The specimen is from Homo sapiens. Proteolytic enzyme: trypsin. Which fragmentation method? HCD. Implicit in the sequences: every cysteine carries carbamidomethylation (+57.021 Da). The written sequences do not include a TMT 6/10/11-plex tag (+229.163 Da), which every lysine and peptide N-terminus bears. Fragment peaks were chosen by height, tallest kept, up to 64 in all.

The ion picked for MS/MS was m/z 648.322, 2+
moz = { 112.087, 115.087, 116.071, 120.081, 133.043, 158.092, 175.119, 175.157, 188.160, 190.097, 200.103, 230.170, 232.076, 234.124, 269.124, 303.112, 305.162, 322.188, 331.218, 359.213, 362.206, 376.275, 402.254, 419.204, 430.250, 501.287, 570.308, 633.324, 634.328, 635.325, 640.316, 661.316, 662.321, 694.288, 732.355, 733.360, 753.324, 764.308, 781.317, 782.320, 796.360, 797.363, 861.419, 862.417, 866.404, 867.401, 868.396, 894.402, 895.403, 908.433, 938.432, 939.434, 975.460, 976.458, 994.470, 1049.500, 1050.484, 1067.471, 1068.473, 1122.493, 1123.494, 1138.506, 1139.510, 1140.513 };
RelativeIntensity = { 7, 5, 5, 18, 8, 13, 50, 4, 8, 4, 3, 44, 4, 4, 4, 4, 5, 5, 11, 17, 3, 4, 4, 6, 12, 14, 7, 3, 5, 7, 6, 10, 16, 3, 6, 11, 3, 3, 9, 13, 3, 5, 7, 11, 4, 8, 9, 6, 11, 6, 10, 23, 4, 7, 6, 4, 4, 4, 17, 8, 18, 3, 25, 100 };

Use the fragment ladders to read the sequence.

Charge 2+ and m/z 648.322 put the neutral mass of the precursor at 1294.629 Da.

y series, read from the C-terminus, beginning at water plus a proton (19.018):
y1 175.119: +156.101 = R
y2 322.188: +147.069 = F
y 635.325: +313.137 = an unresolved gap
From the last y ion up to MH+: 660.31 = an unresolved gap

b ions read from the N-terminal end; the starting point is a proton (1.007):
b1 359.213: +358.206 = E with the terminal +229.16
b2 430.250: +71.037 = A
b3 501.287: +71.037 = A
b4 661.316: +160.029 = C(+57.02)
b5 732.355: +71.039 = A

Given the precursor mass, the b ion at 732.355 and the y ion at 322.188 break bonds that are 242.10 apart: possibly N + Q (order not shown)

These steps get as far as EAACA[gap 242.10]FR, leaving the gaps open.

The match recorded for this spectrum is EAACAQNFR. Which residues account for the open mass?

Gap 242.10 -> QN (242.102)
Its calculated mass is 1294.629 Da, and the precursor gives 1294.629.

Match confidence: near certain
Explained peaks:
| m/z | ion |
|---|---|
| 175.119 | y1+ |
| 230.170 | intact tag |
| 120.081 | immonium F |
| 359.213 | b1+ |
| 501.287 | b3+ |
| 158.092 | y1-NH3+ |
| 430.250 | b2+ |
| 331.218 | a1+ |
| 661.316 | b4+ |
| 133.043 | immonium C(cam) |
| 112.087 | immonium R-NH3 |
| 635.325 | y5+ |
| 732.355 | b5+ |
| 419.204 | y3-NH3+ |
| 305.162 | y2-NH3+ |
| 322.188 | y2+ |
| 402.254 | a2+ |
| 303.112 | int(AAC) |
| 633.324 | a4+ |